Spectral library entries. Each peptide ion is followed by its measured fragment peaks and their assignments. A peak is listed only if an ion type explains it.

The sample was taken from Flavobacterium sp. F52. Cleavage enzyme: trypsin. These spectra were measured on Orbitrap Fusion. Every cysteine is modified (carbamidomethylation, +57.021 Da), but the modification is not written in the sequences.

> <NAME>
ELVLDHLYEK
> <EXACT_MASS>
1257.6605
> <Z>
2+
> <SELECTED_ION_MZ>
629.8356
peak	mass/charge	rel_int %	assignment
1	243.1349	22	b2
2	276.1593	16	y2
3	342.2030	39	b3
4	402.7006	14	y6^2
5	439.2199	18	y3
6	459.2389	15	y7^2
7	499.7610	15	y8-H2O^2
8	508.7719	55	y8^2
9	552.2979	36	y4
10	565.3065	32	y9^2
11	620.8268	77	parent-H2O^2
12	689.3568	25	y5
13	804.3951	52	y6
14	917.4706	100	y7
15	1016.5383	15	y8
How sure: near certain, 99%